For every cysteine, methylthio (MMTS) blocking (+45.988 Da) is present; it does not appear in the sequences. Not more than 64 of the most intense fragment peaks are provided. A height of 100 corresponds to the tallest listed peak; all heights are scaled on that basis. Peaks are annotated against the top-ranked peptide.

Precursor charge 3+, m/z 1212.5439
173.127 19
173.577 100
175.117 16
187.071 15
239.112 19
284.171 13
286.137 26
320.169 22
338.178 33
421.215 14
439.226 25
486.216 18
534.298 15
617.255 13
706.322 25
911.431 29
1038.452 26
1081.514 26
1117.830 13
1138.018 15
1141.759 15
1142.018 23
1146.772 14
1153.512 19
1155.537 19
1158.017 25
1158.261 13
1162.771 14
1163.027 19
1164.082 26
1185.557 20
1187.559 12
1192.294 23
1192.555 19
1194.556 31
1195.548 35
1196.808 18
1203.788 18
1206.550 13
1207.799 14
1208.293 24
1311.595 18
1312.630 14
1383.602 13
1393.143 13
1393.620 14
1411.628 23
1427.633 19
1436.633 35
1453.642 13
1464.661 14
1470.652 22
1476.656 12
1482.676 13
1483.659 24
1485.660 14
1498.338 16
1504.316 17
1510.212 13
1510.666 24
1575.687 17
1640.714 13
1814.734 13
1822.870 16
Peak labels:
* 1038.452 = y10
* 1483.659 = y14
* 911.431 = y18^2+
* 1081.514 = y21^2+
* 1311.595 = y25^2+
* 1436.633 = y27^2+
* 1575.687 = y29^2+
* 187.071 = b2
* 286.137 = b3
* 486.216 = b5
* 617.255 = b6
* 1814.734 = b16
* 1427.633 = y27-H2O^2+
Candidates: {"GEVAEMFSYEESN[Deamidated]PKDPAAVTESKEESTEASASK": "75%", "GEVAEMFSYEESNPKDPAAVTESKEESTEASASK isolated at M+1": "10%"}
A deamidated peptide is hard to tell from a heavier isotope of the unmodified one.
Source protein: H13 protein (H13, Q861Q5); Location: 163-196; Taxon: Mus musculus; Neutral mass: 3634.610 Da

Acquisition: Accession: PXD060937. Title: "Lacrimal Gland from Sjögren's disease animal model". Taxonomy: Mus musculus. Experimental condition: material: lacrimal gland; strain: BALB/c; health: healthy control; time: 38 weeks of age; extract: urea lysate, S-Trap tryptic digest. Enzyme used for proteolysis: trypsin. Acquisition details: instrument Orbitrap Fusion ETD, fragmentation HCD.